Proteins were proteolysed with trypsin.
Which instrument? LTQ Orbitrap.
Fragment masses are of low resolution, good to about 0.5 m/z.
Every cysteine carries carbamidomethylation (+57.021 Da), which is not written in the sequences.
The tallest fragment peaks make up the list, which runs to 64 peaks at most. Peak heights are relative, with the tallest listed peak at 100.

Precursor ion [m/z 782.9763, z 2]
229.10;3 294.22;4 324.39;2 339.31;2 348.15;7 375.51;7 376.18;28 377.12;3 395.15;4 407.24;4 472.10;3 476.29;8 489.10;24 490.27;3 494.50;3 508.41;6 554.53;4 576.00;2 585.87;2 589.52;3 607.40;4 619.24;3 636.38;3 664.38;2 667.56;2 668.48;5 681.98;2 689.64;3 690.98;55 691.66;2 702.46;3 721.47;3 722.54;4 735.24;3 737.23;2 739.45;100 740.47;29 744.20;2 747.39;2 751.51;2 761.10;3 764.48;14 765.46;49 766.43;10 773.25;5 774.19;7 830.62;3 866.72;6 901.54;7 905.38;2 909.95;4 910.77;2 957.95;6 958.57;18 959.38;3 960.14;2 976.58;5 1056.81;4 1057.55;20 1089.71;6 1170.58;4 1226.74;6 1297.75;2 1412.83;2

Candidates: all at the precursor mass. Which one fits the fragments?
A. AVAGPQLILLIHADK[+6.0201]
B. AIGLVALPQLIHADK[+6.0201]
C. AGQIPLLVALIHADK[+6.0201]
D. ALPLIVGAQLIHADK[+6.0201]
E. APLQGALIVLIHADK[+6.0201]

Choice D, ALPLIVGAQLIHADK[+6.0201]. Match counts for b and y ions: 10 for A, 13 for B, 11 for C, 22 for D and 11 for E.

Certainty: very high, 99%
Ions assigned: 690.98 = y13++, 1057.55 = y10+, 958.57 = y9+, 476.29 = y4+, 901.54 = y8+, 1089.71 = b11+, 508.41 = b5+, 1226.74 = b12+, 976.58 = b10+, 395.15 = b4+, 607.40 = b6+, 959.38 = y9+ isotope, 702.46 = y6+, 830.62 = y7+, 664.38 = b7+, 1297.75 = b13+, 1412.83 = b14+, 339.31 = y3+, 585.87 = y11++